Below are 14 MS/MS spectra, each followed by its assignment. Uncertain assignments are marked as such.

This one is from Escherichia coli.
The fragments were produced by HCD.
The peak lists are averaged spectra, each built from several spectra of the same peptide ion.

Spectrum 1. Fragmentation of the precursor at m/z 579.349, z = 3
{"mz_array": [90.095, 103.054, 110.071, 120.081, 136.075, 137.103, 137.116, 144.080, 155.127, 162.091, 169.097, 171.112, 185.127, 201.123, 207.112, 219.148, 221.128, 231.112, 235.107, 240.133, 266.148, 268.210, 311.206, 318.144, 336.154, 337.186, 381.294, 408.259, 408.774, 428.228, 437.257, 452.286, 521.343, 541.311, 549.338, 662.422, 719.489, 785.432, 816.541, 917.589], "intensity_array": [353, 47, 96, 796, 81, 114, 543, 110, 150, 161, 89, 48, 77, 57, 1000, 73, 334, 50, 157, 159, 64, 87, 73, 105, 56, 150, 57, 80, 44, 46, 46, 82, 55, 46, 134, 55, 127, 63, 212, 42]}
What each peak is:
mz,ion
155.13,y1
268.21,y2
381.29,y3
719.49,y7
816.54,y8
408.77,y8^2
917.59,y9
235.11,b2
336.15,b3
137.12,y1-H2O
318.14,b3-H2O
207.11,a2
169.10,int(PA)
171.11,int(AV)
201.12,int(VT)
240.13,int(PAA)
266.15,int(PPA)
337.19,int(PPAA)
452.29,int(PAAVL)
549.34,int(PPAAVL)
120.08,F immonium
Sequences that fit:
#1 SFTFVTK(+8.01)TPPAAVLLK(+8.01) (firm, 99%)
PTMs: a heavy SILAC label on K7 and a heavy SILAC label on K16
Bond coverage: 8 of 15
Source protein: Large ribosomal subunit protein uL11 (rplK, P0A7J7)
Location: 66-81

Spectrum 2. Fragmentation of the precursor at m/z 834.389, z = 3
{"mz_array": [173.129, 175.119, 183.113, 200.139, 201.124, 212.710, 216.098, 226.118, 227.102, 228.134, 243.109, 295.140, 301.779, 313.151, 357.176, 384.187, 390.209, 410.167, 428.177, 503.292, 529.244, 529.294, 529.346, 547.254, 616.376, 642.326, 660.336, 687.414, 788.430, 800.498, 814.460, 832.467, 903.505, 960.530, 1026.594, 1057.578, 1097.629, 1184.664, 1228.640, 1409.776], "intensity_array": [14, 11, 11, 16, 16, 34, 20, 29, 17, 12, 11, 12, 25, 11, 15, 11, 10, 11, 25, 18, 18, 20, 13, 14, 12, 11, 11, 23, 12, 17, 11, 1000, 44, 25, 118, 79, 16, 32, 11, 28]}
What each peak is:
mz,ion
175.12,y1
529.35,y5
903.51,y9
960.53,y10
1057.58,y11
529.29,y11^2
1228.64,y13
228.13,b2
357.18,b3
200.14,a2
Sequences that fit:
#1 QVEIFT(+79.97)DGSCLGNPGPGGYGAILR (tentative, 50%)
#2 QVEIFTDGS(+79.97)CLGNPGPGGYGAILR (tentative, 40%)
Localization is not certain.
Source protein: Ribonuclease HI (rnhA, P0A7Y4)
Location: 4-27

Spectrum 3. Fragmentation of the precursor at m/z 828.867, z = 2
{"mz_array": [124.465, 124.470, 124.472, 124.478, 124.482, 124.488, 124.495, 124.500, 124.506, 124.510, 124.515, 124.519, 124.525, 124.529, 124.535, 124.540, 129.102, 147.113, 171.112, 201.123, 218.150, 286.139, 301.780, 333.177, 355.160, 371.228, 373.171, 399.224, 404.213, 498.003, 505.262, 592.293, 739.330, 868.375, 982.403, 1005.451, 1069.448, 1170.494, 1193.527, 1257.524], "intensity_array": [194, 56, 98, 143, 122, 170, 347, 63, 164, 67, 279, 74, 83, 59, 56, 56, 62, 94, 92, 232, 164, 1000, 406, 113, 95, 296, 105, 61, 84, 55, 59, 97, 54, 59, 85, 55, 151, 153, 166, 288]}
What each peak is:
mz,ion
147.11,y1
218.15,y2
333.18,y3
404.21,y4
505.26,y5
592.29,y6
739.33,y7
868.38,y8
171.11,b2
286.14,b3
399.22,b4
129.10,y1-H2O
201.12,y2-NH3
371.23,a4
373.17,int(GDIS)
Sequences that fit:
#1 IGDISTSN(+0.98)EM(+15.99)STADAK (firm, 99%)
PTMs: deamidation on N8 and oxidation on M10
Bond coverage: 11 of 15
Source protein: Uncharacterized protein YahO (yahO, P75694)
Location: 40-55

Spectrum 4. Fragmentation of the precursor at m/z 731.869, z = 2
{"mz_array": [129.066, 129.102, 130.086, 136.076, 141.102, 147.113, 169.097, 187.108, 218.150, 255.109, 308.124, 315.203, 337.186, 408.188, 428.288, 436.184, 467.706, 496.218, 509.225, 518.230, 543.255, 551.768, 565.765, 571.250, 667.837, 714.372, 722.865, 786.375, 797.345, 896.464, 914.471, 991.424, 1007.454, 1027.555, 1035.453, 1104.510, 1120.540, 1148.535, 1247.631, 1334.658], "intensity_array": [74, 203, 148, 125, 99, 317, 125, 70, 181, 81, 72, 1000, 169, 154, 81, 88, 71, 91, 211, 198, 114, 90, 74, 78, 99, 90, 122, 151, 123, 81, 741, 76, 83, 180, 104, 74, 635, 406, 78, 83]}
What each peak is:
mz,ion
147.11,y1
218.15,y2
315.20,y3
428.29,y4
914.47,y8
1027.56,y9
1247.63,y11
667.84,y12^2
129.07,b2
436.18,b5
797.35,b8
467.71,b9^2
1035.45,b10
518.23,b10^2
1148.54,b11
129.10,y1-H2O
130.09,y1-NH3
896.46,y8-H2O
255.11,b4-H2O
509.23,b10-H2O^2
565.77,b11-H2O^2
408.19,a5
1007.45,a10
1120.54,a11
722.87,parent-H2O^2
141.10,int(PA-CO)
169.10,int(PA)
308.12,int(SGY)
136.08,Y immonium
Sequences that fit:
#1 GASGYLPEHTLPAK with a sodium ion in place of a proton (+21.982 Da) (unlocalised) (firm, 99%)
Source protein: Glycerophosphodiester phosphodiesterase, periplasmic (glpQ, P09394)
Location: 38-51

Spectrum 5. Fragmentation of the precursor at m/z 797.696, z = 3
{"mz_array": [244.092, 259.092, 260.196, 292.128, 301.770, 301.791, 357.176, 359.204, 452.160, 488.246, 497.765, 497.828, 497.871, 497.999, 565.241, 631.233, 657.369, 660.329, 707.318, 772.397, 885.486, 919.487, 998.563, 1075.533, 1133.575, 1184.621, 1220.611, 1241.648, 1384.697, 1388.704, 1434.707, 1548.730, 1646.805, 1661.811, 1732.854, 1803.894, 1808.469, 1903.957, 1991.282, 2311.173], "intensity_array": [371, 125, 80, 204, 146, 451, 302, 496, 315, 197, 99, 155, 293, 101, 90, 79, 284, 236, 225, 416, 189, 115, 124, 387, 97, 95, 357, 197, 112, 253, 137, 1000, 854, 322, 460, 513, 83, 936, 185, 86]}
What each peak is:
mz,ion
359.20,y3
488.25,y4
660.33,y6
292.13,b2
Sequences that fit:
#1 YQCIAAIC(+57.02)DVVS(+79.97)NTLTAEPSR (speculative, 20%)
#2 QY(+79.97)CIAAIC(+57.02)DVVSNTLTAEPSR (speculative, 15%)
#3 YQCIAAIC(+57.02)DVVSNT(+79.97)LTAEPSR (speculative, 15%)

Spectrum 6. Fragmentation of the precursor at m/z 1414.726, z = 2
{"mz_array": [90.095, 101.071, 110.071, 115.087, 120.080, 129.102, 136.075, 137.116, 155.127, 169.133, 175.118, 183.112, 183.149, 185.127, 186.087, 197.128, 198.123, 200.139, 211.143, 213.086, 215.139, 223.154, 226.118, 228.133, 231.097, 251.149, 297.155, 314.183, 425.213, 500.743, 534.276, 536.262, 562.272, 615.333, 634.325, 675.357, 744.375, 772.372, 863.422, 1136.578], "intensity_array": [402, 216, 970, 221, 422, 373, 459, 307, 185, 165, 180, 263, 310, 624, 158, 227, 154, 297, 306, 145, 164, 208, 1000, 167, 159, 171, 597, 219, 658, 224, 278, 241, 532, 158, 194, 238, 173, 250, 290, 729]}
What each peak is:
mz,ion
185.13,y1
615.33,y5
1136.58,y10
228.13,b2
297.16,y2-NH3
634.33,b6-H2O
772.37,b7-NH3
101.07,a1
200.14,a2
425.21,int(PQAQ)
562.27,int(PQAQH)
675.36,int(PQAQHI)
110.07,H immonium
120.08,F immonium
136.08,Y immonium
Sequences that fit:
#1 QVPQAQHISLTNFLDSGLYTSLTER(+10.01) (tentative, 60%)

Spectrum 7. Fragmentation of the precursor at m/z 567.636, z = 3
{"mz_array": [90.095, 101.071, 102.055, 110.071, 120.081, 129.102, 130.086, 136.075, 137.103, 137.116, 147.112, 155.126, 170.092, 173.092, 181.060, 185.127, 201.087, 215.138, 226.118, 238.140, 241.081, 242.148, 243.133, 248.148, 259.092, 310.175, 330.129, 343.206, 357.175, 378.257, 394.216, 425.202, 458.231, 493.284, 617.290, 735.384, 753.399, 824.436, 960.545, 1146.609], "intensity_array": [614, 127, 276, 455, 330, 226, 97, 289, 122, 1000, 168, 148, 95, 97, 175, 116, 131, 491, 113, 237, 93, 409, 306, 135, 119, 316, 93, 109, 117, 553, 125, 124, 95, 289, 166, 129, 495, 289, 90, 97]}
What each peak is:
mz,ion
155.13,y1
343.21,y3
458.23,y4
137.12,y1-H2O
101.07,Q immonium
102.06,E immonium
110.07,H immonium
120.08,F immonium
Sequences that fit:
#1 K(+8.01)HPQQEFLQVDTSK(+8.01) (tentative, 60%)

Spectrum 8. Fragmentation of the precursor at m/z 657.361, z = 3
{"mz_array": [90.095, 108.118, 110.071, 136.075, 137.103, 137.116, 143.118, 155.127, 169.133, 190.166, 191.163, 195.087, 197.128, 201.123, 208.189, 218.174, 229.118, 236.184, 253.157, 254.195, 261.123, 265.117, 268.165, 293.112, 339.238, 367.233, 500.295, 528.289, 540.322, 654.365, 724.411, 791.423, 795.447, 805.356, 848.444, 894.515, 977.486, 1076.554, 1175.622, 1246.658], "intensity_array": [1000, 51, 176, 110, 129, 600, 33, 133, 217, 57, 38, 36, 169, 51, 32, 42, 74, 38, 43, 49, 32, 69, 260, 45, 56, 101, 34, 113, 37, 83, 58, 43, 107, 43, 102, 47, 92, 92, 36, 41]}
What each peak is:
mz,ion
155.13,y1
254.20,y2
540.32,y5
654.37,y6
791.42,y7
848.44,y8
977.49,y9
1076.55,y10
1175.62,y11
1246.66,y12
236.18,b2
528.29,b4
724.41,b6
795.45,b7
894.52,b8
137.12,y1-H2O
218.17,b2-H2O
208.19,a2
500.30,a4
268.17,int(PVA)
367.23,int(PVAV)
110.07,H immonium
136.08,Y immonium
Sequences that fit:
#1 K(+8.01)VEYPVAVVEGHNNATVK(+8.01) (firm, 99%)
PTMs: a heavy SILAC label on K1 and a heavy SILAC label on K18
Bond coverage: 12 of 17
Source protein: Molybdate-binding protein ModA (modA, P37329)
Location: 217-234

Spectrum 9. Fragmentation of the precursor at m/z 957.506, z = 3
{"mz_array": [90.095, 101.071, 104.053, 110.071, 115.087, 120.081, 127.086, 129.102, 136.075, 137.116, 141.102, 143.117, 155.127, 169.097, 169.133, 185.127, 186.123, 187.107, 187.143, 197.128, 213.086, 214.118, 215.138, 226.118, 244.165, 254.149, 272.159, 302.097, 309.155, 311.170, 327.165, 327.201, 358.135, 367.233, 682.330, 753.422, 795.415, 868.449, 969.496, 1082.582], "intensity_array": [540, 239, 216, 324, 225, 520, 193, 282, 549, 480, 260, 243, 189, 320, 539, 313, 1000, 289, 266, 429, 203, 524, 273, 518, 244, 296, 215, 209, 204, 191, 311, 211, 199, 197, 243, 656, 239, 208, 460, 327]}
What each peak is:
mz,ion
185.13,y1
753.42,y7
868.45,y8
969.50,y9
1082.58,y10
682.33,b6
795.42,b7
101.07,Q immonium
104.05,M immonium
Sequences that fit:
#1 MK(+8.01)DDAIIILDPVNQDVITDGLNNGIR(+10.01) (good, 90%)
PTMs: a heavy SILAC label on K2 and a heavy SILAC label on R26
Bond coverage: 7 of 25
Source protein: Aspartate-semialdehyde dehydrogenase (asd, P0A9Q9)
Location: 103-128

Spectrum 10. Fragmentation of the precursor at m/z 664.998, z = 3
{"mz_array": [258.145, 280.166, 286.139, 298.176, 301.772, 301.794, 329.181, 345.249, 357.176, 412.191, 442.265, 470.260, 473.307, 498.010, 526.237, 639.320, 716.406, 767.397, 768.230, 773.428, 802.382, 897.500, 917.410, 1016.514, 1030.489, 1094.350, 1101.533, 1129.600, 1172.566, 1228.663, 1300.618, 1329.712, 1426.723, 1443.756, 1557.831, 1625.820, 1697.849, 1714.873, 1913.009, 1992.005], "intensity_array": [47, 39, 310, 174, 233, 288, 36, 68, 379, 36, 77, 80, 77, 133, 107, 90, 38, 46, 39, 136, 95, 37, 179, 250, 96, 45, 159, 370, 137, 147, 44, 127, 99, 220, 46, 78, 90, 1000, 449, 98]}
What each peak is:
mz,ion
345.25,y3
473.31,y4
716.41,y6
773.43,y7
1016.51,y9
1129.60,y10
1228.66,y11
286.14,b3
357.18,b4
470.26,b5
258.15,a3
329.18,a4
442.27,a5
Sequences that fit:
#1 DGLALNT(+79.97)VINEGGWQVVK (firm, 99%)
PTMs: phosphorylation on T7
Bond coverage: 10 of 17

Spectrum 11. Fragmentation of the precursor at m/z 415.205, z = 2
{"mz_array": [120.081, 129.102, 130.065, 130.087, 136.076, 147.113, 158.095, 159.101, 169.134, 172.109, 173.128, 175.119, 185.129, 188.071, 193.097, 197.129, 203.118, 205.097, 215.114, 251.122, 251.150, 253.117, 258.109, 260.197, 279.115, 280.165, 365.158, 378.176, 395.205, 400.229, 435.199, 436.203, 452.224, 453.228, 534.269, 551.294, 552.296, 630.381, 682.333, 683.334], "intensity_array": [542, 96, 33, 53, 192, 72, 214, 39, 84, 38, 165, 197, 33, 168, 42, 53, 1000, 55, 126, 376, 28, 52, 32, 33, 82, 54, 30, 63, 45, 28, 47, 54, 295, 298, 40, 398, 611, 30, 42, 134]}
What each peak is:
mz,ion
175.12,y1
395.21,y3
452.22,y4
551.29,y5
682.33,y6
279.12,b2
158.10,y1-NH3
215.11,y2-NH3
534.27,y5-NH3
251.12,a2
120.08,F immonium
136.08,Y immonium
159.10,y1-NH3 M+1
Sequences that fit:
#1 FMVGYGR (firm, 99%)
PTMs: none
Bond coverage: 5 of 6
Source protein: Uncharacterized protein YfdY (yfdY, P76521)
Location: 73-79

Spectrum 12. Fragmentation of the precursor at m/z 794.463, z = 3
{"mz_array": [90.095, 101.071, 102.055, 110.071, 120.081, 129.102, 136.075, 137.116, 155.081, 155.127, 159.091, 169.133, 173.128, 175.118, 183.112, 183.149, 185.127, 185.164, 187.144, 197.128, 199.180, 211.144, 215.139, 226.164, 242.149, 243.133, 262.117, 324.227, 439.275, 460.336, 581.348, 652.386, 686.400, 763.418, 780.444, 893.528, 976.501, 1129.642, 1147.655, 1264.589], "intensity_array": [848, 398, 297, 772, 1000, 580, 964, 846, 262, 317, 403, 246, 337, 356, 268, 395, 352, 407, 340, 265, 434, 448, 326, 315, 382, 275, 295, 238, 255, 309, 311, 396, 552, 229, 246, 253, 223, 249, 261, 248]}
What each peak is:
mz,ion
155.13,y1
226.16,y2
439.28,y4
581.35,y6
652.39,y7
780.44,y8
893.53,y9
460.34,b4
1147.66,b12
137.12,y1-H2O
763.42,y8-NH3
1129.64,b12-H2O
324.23,int(PLI)
101.07,Q immonium
102.06,E immonium
Sequences that fit:
#1 K(+8.01)PLIISGTNAGSLEVIQAAANVAK(+8.01) (good, 90%)
PTMs: a heavy SILAC label on K1 and a heavy SILAC label on K24
Bond coverage: 9 of 23
Source protein: NADH-quinone oxidoreductase subunit G (nuoG, P33602)
Location: 495-518

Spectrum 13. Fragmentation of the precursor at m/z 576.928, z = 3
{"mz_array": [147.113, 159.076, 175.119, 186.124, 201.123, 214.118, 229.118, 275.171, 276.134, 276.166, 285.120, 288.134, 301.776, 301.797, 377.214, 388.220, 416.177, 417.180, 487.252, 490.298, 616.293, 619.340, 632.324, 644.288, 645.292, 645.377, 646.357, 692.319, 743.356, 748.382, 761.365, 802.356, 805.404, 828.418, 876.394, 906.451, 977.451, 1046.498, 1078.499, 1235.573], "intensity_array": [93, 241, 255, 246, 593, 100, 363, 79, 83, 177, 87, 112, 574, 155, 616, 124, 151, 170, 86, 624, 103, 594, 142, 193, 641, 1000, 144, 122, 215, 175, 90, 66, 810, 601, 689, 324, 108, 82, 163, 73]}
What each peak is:
mz,ion
175.12,y1
276.17,y2
377.21,y3
490.30,y4
619.34,y5
748.38,y6
805.40,y7
229.12,b2
644.29,b6
743.36,b7
201.12,a2
616.29,a6
186.12,int(GK)
416.18,int(GKDD)
Sequences that fit:
#1 VEGKDDVT(+79.97)GEELTTR (firm, 99%)
PTMs: phosphorylation on T8
Bond coverage: 10 of 14
Source protein: Adenylate kinase (adk, P69441)
Location: 142-156

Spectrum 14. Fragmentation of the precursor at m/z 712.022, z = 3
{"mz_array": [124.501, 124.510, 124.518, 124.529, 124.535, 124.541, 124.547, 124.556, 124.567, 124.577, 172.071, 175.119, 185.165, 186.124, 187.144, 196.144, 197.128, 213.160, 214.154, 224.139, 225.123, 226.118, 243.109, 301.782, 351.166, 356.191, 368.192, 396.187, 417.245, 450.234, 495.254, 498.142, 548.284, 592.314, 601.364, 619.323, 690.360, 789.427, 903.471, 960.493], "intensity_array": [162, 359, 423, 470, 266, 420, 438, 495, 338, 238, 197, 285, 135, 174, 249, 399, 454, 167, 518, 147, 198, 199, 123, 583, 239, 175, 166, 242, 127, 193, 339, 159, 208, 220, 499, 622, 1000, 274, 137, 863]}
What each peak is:
mz,ion
175.12,y1
417.25,y3
548.28,y4
619.32,y5
690.36,y6
789.43,y7
903.47,y8
960.49,y9
592.31,y11-H2O^2
356.19,int(NVAA)
Sequences that fit:
#1 T(+79.97)ALVANPWQLGNVAAMLER (good, 90%)
PTMs: phosphorylation on T1
Bond coverage: 8 of 18
Source protein: DNA gyrase subunit A (gyrA, P0AES4)
Location: 408-426